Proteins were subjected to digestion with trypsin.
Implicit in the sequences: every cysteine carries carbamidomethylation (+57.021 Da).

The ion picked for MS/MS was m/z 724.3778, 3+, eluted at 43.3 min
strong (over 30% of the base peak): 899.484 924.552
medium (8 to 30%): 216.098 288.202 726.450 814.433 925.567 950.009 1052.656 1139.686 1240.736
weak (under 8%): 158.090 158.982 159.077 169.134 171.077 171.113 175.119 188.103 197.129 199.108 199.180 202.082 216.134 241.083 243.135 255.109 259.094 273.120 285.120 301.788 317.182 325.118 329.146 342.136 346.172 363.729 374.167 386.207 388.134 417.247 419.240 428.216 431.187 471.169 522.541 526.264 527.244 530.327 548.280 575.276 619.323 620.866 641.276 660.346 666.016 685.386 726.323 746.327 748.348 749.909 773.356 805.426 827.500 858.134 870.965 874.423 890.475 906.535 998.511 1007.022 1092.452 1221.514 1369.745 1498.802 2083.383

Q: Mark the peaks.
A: y(1) +R (175.119); y(2) +I (288.202); y(3) +E (417.247); y(4) +I (530.327); y(6) +PV (726.450); y(6)^2 (363.729); y(7) +T (827.500); y(8) +P (924.552); y(9) +K (1052.656); y(10) +S (1139.686); y(11) +T (1240.736); y(11)^2 (620.866); y(12)^2 +E (685.386); y(13) +E (1498.802); y(13)^2 (749.909); y(14)^2 +E (814.433); y(15)^2 +L (870.965); y(16)^2 +G (899.484); y(17)^2 +T (950.009); y(18)^2 +N (1007.022); b(2) +AS (159.077); b(3) +N (273.120); b(4) +T (374.167); b(5) +G (431.187); y(1)-17 (158.090); y(8)-18 (906.535); y(14)-18^2 (805.426); y(16)-18^2 (890.475); y(18)-17^2 (998.511); b(3)-18 (255.109); b(6)-18 (526.264); b(6)-17 (527.244); a(4) (346.172); int(PV-28) (169.134); int(GL) (171.113); int(NT-28) (188.103); int(PV) (197.129); int(PT) (199.108); int(SN) (202.082); int(NT) (216.098); int(SK) (216.134); int(EE-18) (241.083); int(LE) (243.135); int(EE) (259.094); int(TSK) (317.182); int(NTGL) (386.207); int(EEE) (388.134)

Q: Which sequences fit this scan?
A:
- ASNTGLEEETSKPTPVIEIR (high, 99%)

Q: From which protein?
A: AAA+ ATPase domain-containing protein (SMACR_02851, A0A8S8ZX32), residues 71 to 90.

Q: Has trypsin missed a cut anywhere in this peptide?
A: Zero missed sites.

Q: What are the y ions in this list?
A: y1, y2, y3, y4, y6, y7, y8, y9, y10, y11, y12, y13, y14, y15, y16, y17 and y18.

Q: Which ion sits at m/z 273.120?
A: The annotation at m/z 273.120 is b(3), which stands for the first 3 residues (ASN), charge 1+.